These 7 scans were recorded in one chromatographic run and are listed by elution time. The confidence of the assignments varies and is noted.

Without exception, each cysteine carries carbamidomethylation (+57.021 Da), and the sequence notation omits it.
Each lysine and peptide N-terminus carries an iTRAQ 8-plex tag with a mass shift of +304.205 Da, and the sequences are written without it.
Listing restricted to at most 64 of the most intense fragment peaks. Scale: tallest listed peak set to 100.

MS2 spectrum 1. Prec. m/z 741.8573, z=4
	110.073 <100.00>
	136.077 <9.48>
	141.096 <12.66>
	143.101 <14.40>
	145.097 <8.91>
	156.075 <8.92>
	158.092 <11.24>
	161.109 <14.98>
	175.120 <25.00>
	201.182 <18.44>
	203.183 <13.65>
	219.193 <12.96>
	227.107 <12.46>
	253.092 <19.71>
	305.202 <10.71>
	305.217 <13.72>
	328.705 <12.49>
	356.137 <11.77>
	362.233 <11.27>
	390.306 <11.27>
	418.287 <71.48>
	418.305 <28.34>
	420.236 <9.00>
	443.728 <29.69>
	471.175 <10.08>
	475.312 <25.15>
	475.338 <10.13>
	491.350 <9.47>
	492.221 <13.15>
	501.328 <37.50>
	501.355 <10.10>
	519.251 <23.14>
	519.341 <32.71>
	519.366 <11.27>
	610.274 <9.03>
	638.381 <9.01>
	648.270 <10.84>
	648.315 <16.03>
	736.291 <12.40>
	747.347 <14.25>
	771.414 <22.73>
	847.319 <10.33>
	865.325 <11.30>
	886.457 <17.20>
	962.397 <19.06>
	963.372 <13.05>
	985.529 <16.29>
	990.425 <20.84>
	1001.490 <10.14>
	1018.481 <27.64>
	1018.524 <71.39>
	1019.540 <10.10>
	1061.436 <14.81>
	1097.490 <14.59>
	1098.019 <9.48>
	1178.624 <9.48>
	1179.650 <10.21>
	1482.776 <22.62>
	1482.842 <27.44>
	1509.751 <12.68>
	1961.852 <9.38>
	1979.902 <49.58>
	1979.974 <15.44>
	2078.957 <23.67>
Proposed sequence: LTHN[Deamidated]DVPEEDRYGN[Deamidated]ATVVENTER (moderate, 75%); else LTHN[Deamidated]DVPEEDRYGNATVVENTER via the M+1 peak (very low, 10%); else other (very low, 15%)
The extra dalton could be deamidation or an isotope peak.
Precursor neutral mass: 2963.400 Da
Fragment annotation under the best match:
110.073,imm H
136.077,imm Y
158.092,y(1)-NH3+
175.120,y(1)+
253.092,internal HN[Deamidated]
328.705,b(3)++
390.306,a(1)+
443.728,b(5)++
471.175,internal PEED
491.350,a(2)+
492.221,internal DRYG
501.328,b(2)-H2O+
519.251,y(4)+
519.341,b(2)+
638.381,b(3)-H2O+
886.457,b(5)+
985.529,b(6)+
1001.490,y(9)-NH3+
1018.524,y(9)+
1097.490,y(19)++
1509.751,y(13)+
1961.852,y(17)-H2O+
1979.902,y(17)+
2078.957,y(18)+

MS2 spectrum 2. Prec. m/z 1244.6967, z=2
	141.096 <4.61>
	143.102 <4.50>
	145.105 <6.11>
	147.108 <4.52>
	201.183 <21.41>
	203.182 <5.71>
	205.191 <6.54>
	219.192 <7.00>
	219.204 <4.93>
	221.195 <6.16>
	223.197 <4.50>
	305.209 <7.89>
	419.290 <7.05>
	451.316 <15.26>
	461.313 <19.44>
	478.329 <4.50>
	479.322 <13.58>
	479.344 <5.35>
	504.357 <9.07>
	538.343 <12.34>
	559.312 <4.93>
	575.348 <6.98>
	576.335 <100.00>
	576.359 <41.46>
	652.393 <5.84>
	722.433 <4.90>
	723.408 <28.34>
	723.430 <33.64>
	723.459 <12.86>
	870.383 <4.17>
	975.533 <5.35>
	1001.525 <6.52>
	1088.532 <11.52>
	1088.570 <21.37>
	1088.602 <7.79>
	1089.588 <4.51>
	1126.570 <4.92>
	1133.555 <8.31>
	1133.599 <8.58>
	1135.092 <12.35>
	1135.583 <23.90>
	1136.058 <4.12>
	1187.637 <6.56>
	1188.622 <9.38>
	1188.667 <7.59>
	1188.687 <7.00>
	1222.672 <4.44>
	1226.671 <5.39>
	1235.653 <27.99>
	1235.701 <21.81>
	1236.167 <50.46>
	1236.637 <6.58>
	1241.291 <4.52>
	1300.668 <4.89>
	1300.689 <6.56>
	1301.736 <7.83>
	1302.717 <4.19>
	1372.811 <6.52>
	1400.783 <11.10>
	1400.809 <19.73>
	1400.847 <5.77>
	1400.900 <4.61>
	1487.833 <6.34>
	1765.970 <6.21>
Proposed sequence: RN[Deamidated]GQTLNVLVSYDANSK (high, 90%)
Molecular formula: C93[13C]14H178N30[15N]2O35
Precursor neutral mass: 2487.379 Da
Fragment annotation:
305.209,tag ion
451.316,y(1)+
461.313,b(1)+
538.343,y(2)+
559.312,b(2)-NH3+
576.335,b(2)+
652.393,y(3)+
723.430,y(4)+
1001.525,y(6)+
1088.570,y(7)+
1089.588,b(7)+
1187.637,y(8)+
1188.667,b(8)+
1235.701,precursor-H2O++
1236.167,precursor-NH3++
1300.689,y(9)+
1301.736,b(9)+
1372.811,a(10)+
1400.809,b(10)+
1487.833,b(11)+
1765.970,b(13)+

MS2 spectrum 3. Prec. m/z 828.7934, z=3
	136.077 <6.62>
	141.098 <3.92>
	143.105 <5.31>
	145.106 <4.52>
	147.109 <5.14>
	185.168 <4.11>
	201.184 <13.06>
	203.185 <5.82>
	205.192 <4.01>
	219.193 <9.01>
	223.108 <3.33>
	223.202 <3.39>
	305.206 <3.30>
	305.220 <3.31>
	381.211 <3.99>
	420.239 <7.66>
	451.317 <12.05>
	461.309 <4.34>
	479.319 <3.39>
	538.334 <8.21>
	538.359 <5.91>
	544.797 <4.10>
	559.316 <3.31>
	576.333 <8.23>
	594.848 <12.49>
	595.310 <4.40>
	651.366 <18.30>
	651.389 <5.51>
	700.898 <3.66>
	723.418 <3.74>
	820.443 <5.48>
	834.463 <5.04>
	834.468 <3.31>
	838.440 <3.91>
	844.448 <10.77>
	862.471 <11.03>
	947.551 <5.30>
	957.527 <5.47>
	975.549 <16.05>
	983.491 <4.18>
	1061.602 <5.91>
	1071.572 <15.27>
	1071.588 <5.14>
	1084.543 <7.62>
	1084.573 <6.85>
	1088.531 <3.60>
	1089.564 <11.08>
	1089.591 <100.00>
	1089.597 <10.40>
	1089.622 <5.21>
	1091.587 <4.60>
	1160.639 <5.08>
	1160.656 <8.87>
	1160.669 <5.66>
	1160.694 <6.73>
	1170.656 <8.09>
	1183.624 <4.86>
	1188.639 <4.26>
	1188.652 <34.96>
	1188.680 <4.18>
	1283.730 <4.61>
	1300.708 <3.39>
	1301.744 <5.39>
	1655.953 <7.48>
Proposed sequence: RDGQTLNVLVTYD[Dehydrated]ANSK (moderate, 80%); else other (very low, 20%)
Precursor neutral mass: 2483.358 Da
Fragment annotation:
136.077,imm Y
381.211,b(4)++
451.317,y(1)+
461.309,b(1)+
538.359,y(2)+
559.316,b(2)-NH3+
576.333,b(2)+
651.389,b(9)++
700.898,b(10)++
723.418,y(4)+
820.443,y(5)+
834.468,a(5)+
844.448,b(5)-H2O+
862.471,b(5)+
947.551,a(6)+
957.527,b(6)-H2O+
975.549,b(6)+
983.491,y(6)+
1061.602,a(7)+
1071.588,b(7)-H2O+
1084.543,y(7)+
1089.597,b(7)+
1160.669,a(8)+
1170.656,b(8)-H2O+
1183.624,y(8)+
1188.652,b(8)+
1283.730,b(9)-H2O+
1301.744,b(9)+

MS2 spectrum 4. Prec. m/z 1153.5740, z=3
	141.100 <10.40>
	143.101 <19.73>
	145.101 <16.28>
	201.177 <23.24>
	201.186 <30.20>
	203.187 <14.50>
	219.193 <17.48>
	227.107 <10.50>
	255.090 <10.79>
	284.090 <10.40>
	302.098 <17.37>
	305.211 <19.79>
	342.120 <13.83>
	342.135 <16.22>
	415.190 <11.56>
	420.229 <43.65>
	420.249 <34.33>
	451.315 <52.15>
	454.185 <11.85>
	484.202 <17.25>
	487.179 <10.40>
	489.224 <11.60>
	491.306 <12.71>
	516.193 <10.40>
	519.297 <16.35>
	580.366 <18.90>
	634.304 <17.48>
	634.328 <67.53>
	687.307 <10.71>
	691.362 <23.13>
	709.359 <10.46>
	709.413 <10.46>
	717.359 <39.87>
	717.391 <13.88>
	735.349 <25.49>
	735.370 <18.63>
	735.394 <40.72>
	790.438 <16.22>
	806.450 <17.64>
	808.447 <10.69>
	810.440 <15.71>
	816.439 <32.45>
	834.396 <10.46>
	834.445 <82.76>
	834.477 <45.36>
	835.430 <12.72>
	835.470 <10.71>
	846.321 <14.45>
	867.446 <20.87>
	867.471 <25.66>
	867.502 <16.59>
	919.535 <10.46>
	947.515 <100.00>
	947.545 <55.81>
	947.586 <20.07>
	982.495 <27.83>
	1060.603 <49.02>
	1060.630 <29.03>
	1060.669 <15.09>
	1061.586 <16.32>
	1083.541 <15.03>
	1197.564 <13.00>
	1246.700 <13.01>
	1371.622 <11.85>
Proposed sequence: DVDTVLIGQN[Deamidated]GELSPEDSSNTDGTEEK (low, 40%); else DVDTVLIGQNGELSPEDSSNTDGTEEK via the M+1 peak (very low, 30%); else DVDTVLIGQ[Deamidated]NGELSPEDSSNTDGTEEK (very low, 10%); else DVDTVLIGQNGELSPEDSSN[Deamidated]TDGTEEK (very low, 5%)
The extra dalton could be deamidation or an isotope peak.
Protein's organism: Arachis hypogaea
Precursor neutral mass: 3457.700 Da
Fragment annotation under the best match:
302.098,internal N[Deamidated]GE
305.211,tag ion
451.315,y(1)+
491.306,a(2)+
516.193,internal PEDSS
580.366,y(2)+
634.304,y(9)-NH3++
634.328,b(3)+
709.413,y(3)+
717.359,b(4)-H2O+
735.394,b(4)+
806.450,a(5)+
810.440,y(4)+
816.439,b(5)-H2O+
834.445,b(5)+
867.471,y(5)+
919.535,a(6)+
947.545,b(6)+
982.495,y(6)+
1060.630,b(7)+
1083.541,y(7)+

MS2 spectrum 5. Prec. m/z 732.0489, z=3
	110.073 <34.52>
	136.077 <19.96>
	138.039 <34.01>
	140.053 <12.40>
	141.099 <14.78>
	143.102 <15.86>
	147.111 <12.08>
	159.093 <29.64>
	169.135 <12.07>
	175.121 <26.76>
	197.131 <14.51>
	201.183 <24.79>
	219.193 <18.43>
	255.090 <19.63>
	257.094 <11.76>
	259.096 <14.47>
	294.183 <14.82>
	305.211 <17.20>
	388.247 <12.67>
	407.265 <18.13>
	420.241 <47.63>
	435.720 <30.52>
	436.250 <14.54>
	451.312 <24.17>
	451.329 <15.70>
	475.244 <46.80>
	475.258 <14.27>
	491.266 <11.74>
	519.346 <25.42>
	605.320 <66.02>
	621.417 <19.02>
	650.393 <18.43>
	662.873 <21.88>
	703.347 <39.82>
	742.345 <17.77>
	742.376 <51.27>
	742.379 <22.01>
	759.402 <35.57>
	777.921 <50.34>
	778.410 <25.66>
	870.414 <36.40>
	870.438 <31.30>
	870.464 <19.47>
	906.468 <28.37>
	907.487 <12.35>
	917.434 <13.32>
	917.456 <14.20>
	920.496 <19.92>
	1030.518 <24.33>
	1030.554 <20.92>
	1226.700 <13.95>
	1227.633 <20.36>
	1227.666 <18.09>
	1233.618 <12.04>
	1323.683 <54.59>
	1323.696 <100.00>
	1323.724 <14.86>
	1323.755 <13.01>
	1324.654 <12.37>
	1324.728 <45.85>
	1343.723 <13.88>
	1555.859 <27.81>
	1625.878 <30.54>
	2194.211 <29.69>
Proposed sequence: N[Deamidated]ANHQPPVLVDLDWNR via the M+1 peak (high, 90%)
Molecular formula: C90[13C]7H149N28[15N]O29
Precursor neutral mass: 2193.125 Da (M+1 peak)
Fragment annotation:
110.073,imm H
159.093,imm W
175.121,y(1)+
294.183,internal PPV
305.211,tag ion
407.265,internal PPVL
420.241,b(1)+
435.720,b(5)++
475.244,y(3)+
605.320,b(3)+
703.347,y(5)+
742.379,b(4)+
870.438,b(5)+
917.456,y(7)+
1030.518,y(8)+
1323.696,y(11)+

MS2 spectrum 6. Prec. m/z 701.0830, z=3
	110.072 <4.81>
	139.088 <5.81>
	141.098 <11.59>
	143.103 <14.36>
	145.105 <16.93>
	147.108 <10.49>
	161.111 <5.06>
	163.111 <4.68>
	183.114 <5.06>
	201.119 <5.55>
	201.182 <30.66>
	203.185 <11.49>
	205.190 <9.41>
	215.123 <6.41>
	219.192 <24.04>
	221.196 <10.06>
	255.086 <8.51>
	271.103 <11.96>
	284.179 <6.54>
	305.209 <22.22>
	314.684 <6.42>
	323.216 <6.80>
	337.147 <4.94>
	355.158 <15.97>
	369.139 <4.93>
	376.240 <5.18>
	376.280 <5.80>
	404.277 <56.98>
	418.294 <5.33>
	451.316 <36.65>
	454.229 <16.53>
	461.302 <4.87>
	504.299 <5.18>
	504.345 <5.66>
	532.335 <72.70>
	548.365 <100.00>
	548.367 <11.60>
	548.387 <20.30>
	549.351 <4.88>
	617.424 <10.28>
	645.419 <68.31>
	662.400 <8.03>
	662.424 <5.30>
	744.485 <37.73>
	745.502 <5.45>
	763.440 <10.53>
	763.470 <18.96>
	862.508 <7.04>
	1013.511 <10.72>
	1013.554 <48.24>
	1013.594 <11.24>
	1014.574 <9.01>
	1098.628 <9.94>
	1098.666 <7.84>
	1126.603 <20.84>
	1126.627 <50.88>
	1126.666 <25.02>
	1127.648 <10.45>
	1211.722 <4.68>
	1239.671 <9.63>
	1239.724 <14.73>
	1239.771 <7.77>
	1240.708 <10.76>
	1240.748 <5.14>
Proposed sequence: VQIVGDD[Dehydrated]LLVTNPK (low, 50%); else VQIVGD[Dehydrated]DLLVTNPK (low, 40%)
Same sequence; the site is what is uncertain.
Precursor neutral mass: 2100.227 Da
Fragment annotation under the best match:
305.209,tag ion
369.139,internal VGDD[Dehydrated]
376.280,a(1)+
404.277,b(1)+
451.316,y(1)+
504.345,a(2)+
532.335,b(2)+
548.367,y(2)+
617.424,a(3)+
645.419,b(3)+
662.400,y(3)+
744.485,b(4)+
763.470,y(4)+
862.508,y(5)+
1013.554,b(7)+
1126.627,b(8)+
1211.722,a(9)+
1239.724,b(9)+

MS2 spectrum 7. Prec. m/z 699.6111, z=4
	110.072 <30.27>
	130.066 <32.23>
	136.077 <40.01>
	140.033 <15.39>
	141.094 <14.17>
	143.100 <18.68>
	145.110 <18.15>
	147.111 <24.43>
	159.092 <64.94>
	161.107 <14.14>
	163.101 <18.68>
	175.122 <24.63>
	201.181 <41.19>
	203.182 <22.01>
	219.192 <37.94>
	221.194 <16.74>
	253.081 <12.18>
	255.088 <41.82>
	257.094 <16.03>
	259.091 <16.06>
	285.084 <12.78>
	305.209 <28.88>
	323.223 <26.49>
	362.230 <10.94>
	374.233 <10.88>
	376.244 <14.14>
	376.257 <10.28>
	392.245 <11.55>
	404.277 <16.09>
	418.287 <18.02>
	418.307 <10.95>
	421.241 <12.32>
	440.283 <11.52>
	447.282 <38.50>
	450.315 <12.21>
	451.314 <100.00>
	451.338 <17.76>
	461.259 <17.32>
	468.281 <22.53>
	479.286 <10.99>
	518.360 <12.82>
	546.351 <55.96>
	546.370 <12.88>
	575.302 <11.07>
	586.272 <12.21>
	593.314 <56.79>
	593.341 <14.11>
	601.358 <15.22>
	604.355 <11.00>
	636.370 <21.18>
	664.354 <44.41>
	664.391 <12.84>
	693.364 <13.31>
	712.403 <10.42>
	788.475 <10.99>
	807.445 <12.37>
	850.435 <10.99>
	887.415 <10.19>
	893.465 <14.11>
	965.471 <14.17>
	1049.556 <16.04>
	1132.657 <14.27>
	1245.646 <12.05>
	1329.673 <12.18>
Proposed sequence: SSNAWDPSYTHIGIDVN[Ammonia-loss]SIK (very low, 35%); else other (moderate, 65%)
Precursor neutral mass: 2794.415 Da
Fragment annotation:
110.072,imm H
136.077,imm Y
159.092,imm W
392.245,b(1)+
451.314,y(1)+
461.259,b(2)-H2O+
575.302,b(3)-H2O+
593.314,b(3)+
664.354,b(4)+
850.435,b(5)+
965.471,b(6)+
1132.657,y(8)+

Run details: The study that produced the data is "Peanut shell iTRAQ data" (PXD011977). The sample was taken from Arachis hypogaea. The sample: run type: fraction series; material: shell; extract: high-pH reversed-phase peptide fraction; itraq channels: mixed treatment conditions. The digestion used trypsin. The instrument used was TripleTOF 5600.